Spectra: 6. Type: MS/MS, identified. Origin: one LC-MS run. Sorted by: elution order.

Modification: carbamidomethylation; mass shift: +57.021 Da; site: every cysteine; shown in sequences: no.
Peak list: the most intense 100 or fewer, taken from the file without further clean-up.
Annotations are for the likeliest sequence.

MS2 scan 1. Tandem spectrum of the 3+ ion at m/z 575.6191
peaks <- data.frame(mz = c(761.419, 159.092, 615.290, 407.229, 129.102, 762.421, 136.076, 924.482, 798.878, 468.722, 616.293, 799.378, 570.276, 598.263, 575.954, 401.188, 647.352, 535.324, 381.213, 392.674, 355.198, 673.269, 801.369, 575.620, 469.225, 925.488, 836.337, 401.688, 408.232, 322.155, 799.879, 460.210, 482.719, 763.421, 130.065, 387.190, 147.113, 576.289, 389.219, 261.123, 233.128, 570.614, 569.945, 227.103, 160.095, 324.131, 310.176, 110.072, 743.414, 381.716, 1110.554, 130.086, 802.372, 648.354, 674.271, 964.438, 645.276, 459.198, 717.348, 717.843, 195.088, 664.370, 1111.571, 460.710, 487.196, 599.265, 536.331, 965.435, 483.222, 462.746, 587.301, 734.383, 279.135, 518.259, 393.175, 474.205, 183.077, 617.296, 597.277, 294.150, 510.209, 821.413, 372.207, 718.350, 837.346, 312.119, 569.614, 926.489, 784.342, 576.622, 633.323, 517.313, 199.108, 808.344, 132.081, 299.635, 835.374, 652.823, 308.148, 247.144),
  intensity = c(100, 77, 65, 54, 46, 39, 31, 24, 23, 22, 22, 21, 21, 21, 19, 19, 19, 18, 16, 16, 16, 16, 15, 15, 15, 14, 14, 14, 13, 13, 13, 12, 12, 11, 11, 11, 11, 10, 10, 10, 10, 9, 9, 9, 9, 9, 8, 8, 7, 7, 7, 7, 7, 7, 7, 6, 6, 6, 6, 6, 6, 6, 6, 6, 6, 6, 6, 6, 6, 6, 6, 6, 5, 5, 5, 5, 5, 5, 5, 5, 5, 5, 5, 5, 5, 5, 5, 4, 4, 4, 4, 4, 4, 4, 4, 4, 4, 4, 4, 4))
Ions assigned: 147.113 -> y1, 310.176 -> y2, 407.229 -> y3, 535.324 -> y4, 664.370 -> y5, 761.419 -> y6, 381.213 -> y6^2, 924.482 -> y7, 462.746 -> y7^2, 1110.554 -> y8, 652.823 -> y10^2, 717.348 -> y11^2, 798.878 -> y12^2, 615.290 -> b5, 308.148 -> b5^2, 801.369 -> b6, 401.188 -> b6^2, 964.438 -> b7, 482.719 -> b7^2, 129.102 -> y1-H2O, 130.086 -> y1-NH3, 389.219 -> y3-H2O, 517.313 -> y4-H2O, 743.414 -> y6-H2O, 372.207 -> y6-H2O^2, 597.277 -> b5-H2O, 598.263 -> b5-NH3, 299.635 -> b5-NH3^2, 784.342 -> b6-NH3, 392.674 -> b6-NH3^2, 474.205 -> b7-NH3^2, 569.614 -> prec-H2O^3, 569.945 -> prec-NH3^3, 575.620 -> prec^3, 195.088 -> internal GH, 199.108 -> internal PE-CO, 227.103 -> internal PE, 233.128 -> internal YP-CO, 261.123 -> internal YP, 324.131 -> internal EGH, 355.198 -> internal PEK, 487.196 -> internal YEGH, 510.209 -> internal EGHW, 518.259 -> internal YPEK, 110.072 -> Imm-H, 136.076 -> Imm-Y, 159.092 -> Imm-W, 160.095 -> Imm-W+i, 381.716 -> y6^2+i, 393.175 -> b6-NH3^2+i, 401.688 -> b6^2+i, 408.232 -> y3+i, 483.222 -> b7^2+i, 536.331 -> y4+i, 575.954 -> prec^3+i, 576.289 -> prec^3+2i, 576.622 -> prec^3+3i, 599.265 -> b5-NH3+i, 616.293 -> b5+i, 617.296 -> b5+2i, 762.421 -> y6+i, 763.421 -> y6+2i, 799.378 -> y12^2+i, 799.879 -> y12^2+2i, 802.372 -> b6+i, 925.488 -> y7+i, 926.489 -> y7+2i, 965.435 -> b7+i
Assignment: KYEGHWYPEKPYK - 99%
Chemical formula: C84H113N19O21
Mass error: -0.2 ppm
Bonds covered: 11 of 12
Protein: Protein Tob1 (TOB1, P50616)
Stretches of unproven order: G4-H5

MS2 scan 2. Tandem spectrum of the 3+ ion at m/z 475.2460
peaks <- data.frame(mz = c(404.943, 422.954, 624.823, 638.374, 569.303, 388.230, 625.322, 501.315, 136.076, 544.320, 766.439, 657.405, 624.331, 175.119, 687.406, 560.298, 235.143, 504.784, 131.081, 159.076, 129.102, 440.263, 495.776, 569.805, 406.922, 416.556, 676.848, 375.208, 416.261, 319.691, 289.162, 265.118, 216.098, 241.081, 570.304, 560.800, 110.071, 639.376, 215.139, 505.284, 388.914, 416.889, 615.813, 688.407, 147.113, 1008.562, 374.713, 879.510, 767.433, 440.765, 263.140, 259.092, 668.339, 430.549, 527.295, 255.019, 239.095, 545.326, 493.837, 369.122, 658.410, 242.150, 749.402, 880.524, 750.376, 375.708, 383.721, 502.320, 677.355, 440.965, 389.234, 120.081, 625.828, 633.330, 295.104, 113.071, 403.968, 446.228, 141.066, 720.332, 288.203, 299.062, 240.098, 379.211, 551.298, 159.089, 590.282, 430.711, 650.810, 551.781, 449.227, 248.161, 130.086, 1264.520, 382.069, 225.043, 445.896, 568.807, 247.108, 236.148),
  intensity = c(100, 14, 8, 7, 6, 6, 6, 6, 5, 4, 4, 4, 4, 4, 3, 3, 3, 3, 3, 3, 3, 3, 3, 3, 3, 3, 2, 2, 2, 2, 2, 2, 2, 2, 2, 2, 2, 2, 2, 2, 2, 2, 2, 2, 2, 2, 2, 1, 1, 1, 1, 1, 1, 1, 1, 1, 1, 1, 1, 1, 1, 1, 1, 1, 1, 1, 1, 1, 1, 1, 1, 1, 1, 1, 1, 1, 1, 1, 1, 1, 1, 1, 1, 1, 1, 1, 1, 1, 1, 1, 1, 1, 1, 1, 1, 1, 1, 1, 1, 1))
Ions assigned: 175.119 -> y1, 289.162 -> y2, 388.230 -> y3, 501.315 -> y4, 638.374 -> y5, 319.691 -> y5^2, 766.439 -> y6, 383.721 -> y6^2, 879.510 -> y7, 440.263 -> y7^2, 1008.562 -> y8, 504.784 -> y8^2, 569.303 -> y9^2, 633.330 -> y10^2, 676.848 -> y11^2, 159.076 -> b2, 749.402 -> y6-NH3, 375.208 -> y6-NH3^2, 495.776 -> y8-H2O^2, 560.298 -> y9-H2O^2, 624.331 -> y10-H2O^2, 624.823 -> y10-NH3^2, 668.339 -> y11-NH3^2, 141.066 -> b2-H2O, 131.081 -> a2, 379.211 -> internal IQH, 110.071 -> Imm-H, 375.708 -> y6-NH3^2+i, 389.234 -> y3+i, 440.765 -> y7^2+i, 502.320 -> y4+i, 505.284 -> y8^2+i, 560.800 -> y9-H2O^2+i, 569.805 -> y9^2+i, 570.304 -> y9^2+2i, 625.322 -> y10-NH3^2+i, 625.828 -> y10-NH3^2+2i, 639.376 -> y5+i, 677.355 -> y11^2+i
Assignment: ASQQ(deam)EIQHIVNR - 95%
Chemical formula: C59H98N20O21
Mass error: -3.8 ppm
Bonds covered: 11 of 11
Protein: CCR4-NOT transcription complex subunit 1 (CNOT1, A5YKK6)
Stretches of unproven order: none

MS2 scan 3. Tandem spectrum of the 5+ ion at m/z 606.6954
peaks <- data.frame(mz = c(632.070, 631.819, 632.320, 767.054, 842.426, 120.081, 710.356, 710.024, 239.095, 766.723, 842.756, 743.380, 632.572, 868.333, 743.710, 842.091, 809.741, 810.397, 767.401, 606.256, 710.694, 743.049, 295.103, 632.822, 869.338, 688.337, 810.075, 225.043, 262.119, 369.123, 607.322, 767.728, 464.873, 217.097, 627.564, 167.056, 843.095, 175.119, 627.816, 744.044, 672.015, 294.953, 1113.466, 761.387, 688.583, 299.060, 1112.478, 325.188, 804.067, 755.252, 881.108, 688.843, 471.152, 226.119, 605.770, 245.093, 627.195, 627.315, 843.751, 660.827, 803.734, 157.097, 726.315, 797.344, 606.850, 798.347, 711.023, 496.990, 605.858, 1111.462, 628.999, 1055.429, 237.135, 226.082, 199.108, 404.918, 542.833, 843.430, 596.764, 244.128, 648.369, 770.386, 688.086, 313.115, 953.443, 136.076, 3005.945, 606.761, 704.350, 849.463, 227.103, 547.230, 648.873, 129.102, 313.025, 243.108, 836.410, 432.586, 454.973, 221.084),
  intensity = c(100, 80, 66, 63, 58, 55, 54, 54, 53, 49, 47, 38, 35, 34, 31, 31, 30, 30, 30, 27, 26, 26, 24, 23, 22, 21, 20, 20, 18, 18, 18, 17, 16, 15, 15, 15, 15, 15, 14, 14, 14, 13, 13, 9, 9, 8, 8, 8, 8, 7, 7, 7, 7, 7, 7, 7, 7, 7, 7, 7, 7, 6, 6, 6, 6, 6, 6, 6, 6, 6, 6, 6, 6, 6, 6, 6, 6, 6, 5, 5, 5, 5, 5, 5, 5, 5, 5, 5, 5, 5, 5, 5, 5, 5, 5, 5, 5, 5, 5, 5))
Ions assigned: 175.119 -> y1, 648.369 -> y10^2, 432.586 -> y10^3, 710.024 -> y17^3, 743.049 -> y18^3, 766.723 -> y19^3, 809.741 -> y20^3, 842.091 -> y21^3, 262.119 -> b2, 245.093 -> b2-NH3, 120.081 -> Imm-F, 648.873 -> y10^2+i, 710.356 -> y17^3+i, 710.694 -> y17^3+2i, 711.023 -> y17^3+3i, 743.380 -> y18^3+i, 743.710 -> y18^3+2i, 744.044 -> y18^3+3i, 767.054 -> y19^3+i, 810.075 -> y20^3+i, 842.426 -> y21^3+i, 842.756 -> y21^3+2i, 843.095 -> y21^3+3i
Assignment: FNQDPEAVDEDRSTEPDRLQVFHKR picked at isotope +1 - 90%
Chemical formula: C129H198N40O45
Bonds covered: 8 of 24
Protein: Arginyl-tRNA--protein transferase 1 (ATE1, O95260)
Stretches of unproven order: F1-N2, Q3-D4, D9-E15, P16-K24

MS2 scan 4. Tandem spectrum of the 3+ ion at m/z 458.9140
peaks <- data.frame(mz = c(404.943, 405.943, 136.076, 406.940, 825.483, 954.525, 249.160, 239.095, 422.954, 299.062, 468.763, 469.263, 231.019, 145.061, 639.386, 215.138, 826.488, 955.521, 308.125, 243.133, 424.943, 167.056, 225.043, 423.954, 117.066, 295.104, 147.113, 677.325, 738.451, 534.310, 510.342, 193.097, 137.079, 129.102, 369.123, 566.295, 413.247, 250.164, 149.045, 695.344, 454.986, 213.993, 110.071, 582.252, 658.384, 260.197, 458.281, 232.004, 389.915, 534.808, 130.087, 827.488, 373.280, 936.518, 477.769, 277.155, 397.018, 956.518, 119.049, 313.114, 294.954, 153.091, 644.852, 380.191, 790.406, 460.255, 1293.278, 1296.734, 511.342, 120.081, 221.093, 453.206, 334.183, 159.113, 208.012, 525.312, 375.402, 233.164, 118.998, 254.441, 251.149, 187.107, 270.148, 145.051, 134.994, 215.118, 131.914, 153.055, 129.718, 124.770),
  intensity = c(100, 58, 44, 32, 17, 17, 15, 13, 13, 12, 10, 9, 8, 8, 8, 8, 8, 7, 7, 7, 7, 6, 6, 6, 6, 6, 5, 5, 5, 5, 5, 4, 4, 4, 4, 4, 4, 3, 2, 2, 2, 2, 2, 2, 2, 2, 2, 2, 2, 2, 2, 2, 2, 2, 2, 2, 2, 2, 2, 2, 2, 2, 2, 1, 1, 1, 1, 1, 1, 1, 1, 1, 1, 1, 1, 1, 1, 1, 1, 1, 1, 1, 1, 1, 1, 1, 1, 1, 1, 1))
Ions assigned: 147.113 -> y1, 260.197 -> y2, 373.280 -> y3, 510.342 -> y4, 639.386 -> y5, 738.451 -> y6, 825.483 -> y7, 413.247 -> y7^2, 954.525 -> y8, 477.769 -> y8^2, 534.310 -> y9^2, 145.061 -> b2, 308.125 -> b3, 129.102 -> y1-H2O, 130.087 -> y1-NH3, 936.518 -> y8-H2O, 468.763 -> y8-H2O^2, 117.066 -> a2, 380.191 -> internal Q(deam)HI, 453.206 -> internal SVQ(deam)H, 110.071 -> Imm-H, 136.076 -> Imm-Y, 137.079 -> Imm-Y+i, 469.263 -> y8-H2O^2+i, 511.342 -> y4+i, 534.808 -> y9^2+i, 826.488 -> y7+i, 827.488 -> y7+2i, 955.521 -> y8+i, 956.518 -> y8+2i
Assignment: SGYIESVQ(deam)HILK - 99%
Chemical formula: C62H99N15O20
Mass error: +0.8 ppm
Bonds covered: 10 of 11
Protein: Mitochondrial genome maintenance exonuclease 1 (MGME1, Q9BQP7)
Stretches of unproven order: S1-G2

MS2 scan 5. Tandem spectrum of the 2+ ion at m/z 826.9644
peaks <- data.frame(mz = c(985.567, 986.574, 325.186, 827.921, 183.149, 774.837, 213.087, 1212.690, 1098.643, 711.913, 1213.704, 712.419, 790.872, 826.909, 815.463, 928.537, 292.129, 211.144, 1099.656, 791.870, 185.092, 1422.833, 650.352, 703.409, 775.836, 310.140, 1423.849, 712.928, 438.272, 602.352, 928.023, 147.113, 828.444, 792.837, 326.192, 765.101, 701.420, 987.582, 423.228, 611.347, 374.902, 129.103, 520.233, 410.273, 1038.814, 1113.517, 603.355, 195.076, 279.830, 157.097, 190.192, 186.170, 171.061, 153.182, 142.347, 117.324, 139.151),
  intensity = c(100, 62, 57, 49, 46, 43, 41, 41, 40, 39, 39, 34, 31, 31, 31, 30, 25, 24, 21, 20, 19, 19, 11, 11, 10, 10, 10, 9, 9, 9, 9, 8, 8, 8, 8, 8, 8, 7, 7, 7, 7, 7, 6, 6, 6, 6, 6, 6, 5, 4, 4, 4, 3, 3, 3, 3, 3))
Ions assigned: 147.113 -> y1, 602.352 -> y5, 701.420 -> y6, 815.463 -> y7, 928.537 -> y8, 985.567 -> y9, 1098.643 -> y10, 1212.690 -> y11, 1422.833 -> y13, 711.913 -> y13^2, 129.103 -> y1-H2O, 703.409 -> y13-NH3^2, 213.087 -> b2-H2O, 310.140 -> b3-H2O, 423.228 -> b4-H2O, 650.352 -> b6-H2O, 157.097 -> internal SP-CO, 183.149 -> internal PI-CO, 185.092 -> internal SP, 211.144 -> internal PI, 325.186 -> internal PIN, 438.272 -> internal PINL, 326.192 -> internal PIN+i, 603.355 -> y5+i, 712.419 -> y13^2+i, 986.574 -> y9+i, 987.582 -> y9+2i, 1099.656 -> y10+i, 1213.704 -> y11+i
Assignment: (ac)-TSPINLGLNVNDLLK - 99%
Chemical formula: C73H125N19O24
Mass error: -0.1 ppm
Bonds covered: 9 of 14
Protein: Protein Tob1 (TOB1, P50616)
Stretches of unproven order: T1-S2, P3-I4, N11-L14

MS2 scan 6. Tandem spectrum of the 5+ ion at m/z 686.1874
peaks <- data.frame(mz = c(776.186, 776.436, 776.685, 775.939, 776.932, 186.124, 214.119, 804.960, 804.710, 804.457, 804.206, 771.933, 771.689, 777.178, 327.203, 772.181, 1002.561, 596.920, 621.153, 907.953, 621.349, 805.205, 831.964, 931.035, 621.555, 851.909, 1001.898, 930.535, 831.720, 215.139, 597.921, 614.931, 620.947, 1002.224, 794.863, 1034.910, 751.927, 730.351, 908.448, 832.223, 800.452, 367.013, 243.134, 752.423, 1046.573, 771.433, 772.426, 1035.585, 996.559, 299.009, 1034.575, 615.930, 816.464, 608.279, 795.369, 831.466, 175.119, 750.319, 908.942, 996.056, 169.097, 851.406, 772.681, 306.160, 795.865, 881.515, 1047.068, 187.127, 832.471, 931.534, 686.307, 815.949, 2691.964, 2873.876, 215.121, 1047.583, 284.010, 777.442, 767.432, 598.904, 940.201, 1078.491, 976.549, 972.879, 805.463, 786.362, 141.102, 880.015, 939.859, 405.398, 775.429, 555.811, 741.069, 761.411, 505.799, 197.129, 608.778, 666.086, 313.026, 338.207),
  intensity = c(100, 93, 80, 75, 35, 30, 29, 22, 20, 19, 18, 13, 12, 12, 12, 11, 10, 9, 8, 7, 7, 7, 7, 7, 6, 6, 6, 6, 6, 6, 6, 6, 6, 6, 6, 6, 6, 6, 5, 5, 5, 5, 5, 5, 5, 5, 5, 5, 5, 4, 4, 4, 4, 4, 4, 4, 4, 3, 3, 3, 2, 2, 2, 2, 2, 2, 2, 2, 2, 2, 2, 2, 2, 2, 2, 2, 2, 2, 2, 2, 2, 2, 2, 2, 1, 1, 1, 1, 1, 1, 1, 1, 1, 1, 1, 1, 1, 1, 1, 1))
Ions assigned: 175.119 -> y1, 751.927 -> y11^2, 815.949 -> y12^2, 880.015 -> y13^2, 930.535 -> y14^2, 996.056 -> y15^2, 1046.573 -> y16^2, 939.859 -> y22^3, 972.879 -> y23^3, 1001.898 -> y24^3, 620.947 -> y25^5, 214.119 -> b2, 327.203 -> b3, 775.429 -> b14-H2O^2, 186.124 -> a2, 187.127 -> a2+i, 215.121 -> b2+i, 621.153 -> y25^5+i, 621.349 -> y25^5+2i, 621.555 -> y25^5+3i, 752.423 -> y11^2+i, 931.035 -> y14^2+i, 931.534 -> y14^2+2i, 940.201 -> y22^3+i, 996.559 -> y15^2+i, 1002.224 -> y24^3+i, 1002.561 -> y24^3+2i, 1047.068 -> y16^2+i
Assignment: NVIPSVTRVLQQTMTKQQVFLLERWKQR - 90%
Chemical formula: C153H256N46O41S
Mass error: -2.2 ppm
Bonds covered: 12 of 27
Protein: Mitochondrial genome maintenance exonuclease 1 (MGME1, Q9BQP7)
Stretches of unproven order: N1-V2, T7-Q12, Q18-Q27

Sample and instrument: The sample comes from Homo sapiens. Proteins were proteolysed with trypsin. The experiment used HCD for fragmentation.